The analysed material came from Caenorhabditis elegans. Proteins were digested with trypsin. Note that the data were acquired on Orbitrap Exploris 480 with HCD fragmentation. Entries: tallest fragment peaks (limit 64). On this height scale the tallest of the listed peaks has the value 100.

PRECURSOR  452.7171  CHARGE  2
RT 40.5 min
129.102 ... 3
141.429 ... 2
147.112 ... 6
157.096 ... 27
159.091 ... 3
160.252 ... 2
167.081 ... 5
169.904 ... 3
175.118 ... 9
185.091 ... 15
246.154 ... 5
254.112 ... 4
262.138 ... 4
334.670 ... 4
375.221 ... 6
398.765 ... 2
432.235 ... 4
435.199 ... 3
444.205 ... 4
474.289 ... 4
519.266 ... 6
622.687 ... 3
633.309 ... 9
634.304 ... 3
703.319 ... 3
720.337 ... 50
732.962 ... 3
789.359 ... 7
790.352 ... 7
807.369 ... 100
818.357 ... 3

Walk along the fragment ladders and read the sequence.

Converting the precursor at m/z 452.7171 (2+) to neutral mass gives 903.420 Da.

y ladder, starting at 19.018 for water plus a proton, read from the C-terminus:
y1 175.118: +156.100 = R
y2 246.154: +71.036 = A
y3 432.235: +186.081 = W
y4 519.266: +87.031 = S
y5 633.309: +114.043 = N
y6 720.337: +87.028 = S
y7 807.369: +87.032 = S
From: last y ion; to: whole peptide (MH+); difference: 97.06 = P

Calculated mass 903.420 Da; matched peptide PSSNSWAR.

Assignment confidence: confident, 99%
Peak labels:
157.10	a2
159.09	immonium W
167.08	b2-H2O
175.12	y1
185.09	b2
246.15	y2
254.11	b3-H2O
432.24	y3
444.21	precursor-NH3++
519.27	y4
633.31	y5
703.32	y6-NH3
720.34	y6
789.36	y7-H2O
790.35	y7-NH3
807.37	y7